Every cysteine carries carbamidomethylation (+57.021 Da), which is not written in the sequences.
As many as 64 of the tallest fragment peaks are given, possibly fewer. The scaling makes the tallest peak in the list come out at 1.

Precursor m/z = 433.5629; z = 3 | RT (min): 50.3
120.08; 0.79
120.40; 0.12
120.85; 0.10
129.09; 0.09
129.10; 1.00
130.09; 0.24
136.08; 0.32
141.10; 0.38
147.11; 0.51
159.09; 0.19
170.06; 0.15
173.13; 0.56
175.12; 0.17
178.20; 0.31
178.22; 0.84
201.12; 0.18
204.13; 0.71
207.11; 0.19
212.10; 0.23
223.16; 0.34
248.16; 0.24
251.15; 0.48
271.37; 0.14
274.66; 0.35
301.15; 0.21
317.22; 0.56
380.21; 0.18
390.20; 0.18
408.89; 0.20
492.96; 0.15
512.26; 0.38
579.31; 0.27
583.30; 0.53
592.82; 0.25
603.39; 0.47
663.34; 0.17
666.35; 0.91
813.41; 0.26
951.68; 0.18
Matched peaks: [(147.11, "y1 +K"), (204.13, "y2 +G"), (317.22, "y3 +L"), (579.31, "y5 +FD"), (813.41, "y7 +FS"), (129.10, "y1-H2O"), (130.09, "y1-NH3"), (120.08, "F immonium")]
Ranking:
1) K(gg)DKFSFDLGK (55%)
2) KDK(gg)FSFDLGK (45%)
Organism: Homo sapiens
Measured neutral mass: 1297.667 Da

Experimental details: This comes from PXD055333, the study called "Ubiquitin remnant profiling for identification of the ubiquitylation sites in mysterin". Material from Homo sapiens was analysed. Sample details: strain: HEK293T; material: cells; genotype: mysterin ATPase mutant (K2426A/K2775A) overexpression; extract: K-ε-GG ubiquitin remnant peptide enrichment. Proteins were subjected to digestion with trypsin. Acquisition details: instrument Orbitrap Fusion Lumos, fragmentation HCD.